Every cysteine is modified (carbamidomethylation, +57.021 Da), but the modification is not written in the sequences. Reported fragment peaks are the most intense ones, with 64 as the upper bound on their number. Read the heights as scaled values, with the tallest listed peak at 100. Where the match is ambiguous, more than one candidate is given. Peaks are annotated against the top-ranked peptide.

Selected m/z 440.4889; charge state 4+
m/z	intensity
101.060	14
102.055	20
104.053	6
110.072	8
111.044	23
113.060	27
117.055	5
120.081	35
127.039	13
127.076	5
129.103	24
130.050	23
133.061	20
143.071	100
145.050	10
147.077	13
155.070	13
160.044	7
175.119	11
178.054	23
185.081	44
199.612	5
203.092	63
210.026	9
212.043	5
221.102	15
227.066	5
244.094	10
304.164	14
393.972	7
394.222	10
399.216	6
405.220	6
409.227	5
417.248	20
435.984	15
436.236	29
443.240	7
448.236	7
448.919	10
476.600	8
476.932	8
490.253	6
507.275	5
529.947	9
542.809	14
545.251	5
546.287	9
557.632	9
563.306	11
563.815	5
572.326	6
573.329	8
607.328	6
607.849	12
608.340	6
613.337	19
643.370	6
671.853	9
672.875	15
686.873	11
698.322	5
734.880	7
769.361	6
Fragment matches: y1 175.12; y2 304.16; y3 417.25; y4 546.29; y9²⁺ 572.33; y10²⁺ 607.85; y11²⁺ 643.37; y13⁴⁺ 393.97; y14³⁺ 563.31; b5 545.25; b8²⁺ 443.24; b10²⁺ 542.81; b11²⁺ 607.33; b11³⁺ 405.22; b12²⁺ 671.85; b12³⁺ 448.24; y8-NH3²⁺ 507.28; y9-NH3²⁺ 563.82; precursor-H2O⁴⁺ 435.98; precursor-NH3⁴⁺ 436.24; Imm-E 102.06; Imm-M 104.05; y13⁴⁺ M+1 394.22
Leading candidate: ADRMAALRAKEELER (confidence 99%)
PTMs: none
Elemental formula: C72H127N25O24S
Precursor error: +3.3 ppm
Cleavages seen: 11 of 14
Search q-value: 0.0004
Taxon: Homo sapiens
Observed mass: 1757.926 Da

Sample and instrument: Derived from Homo sapiens. Lysates: urea lysis, methanol/chloroform peptide extraction; supernatants acidified. Reduction/alkylation, Oasis HLB SPE. Nano-LC C18 (Poroshell 50 cm), 95 min gradient, Orbitrap Exploris 480 DDA, stepped HCD. Recorded for this sample: genotype: wild type. Peptides analyzed as is, no protease digest. The measurements were made on Orbitrap Exploris 480.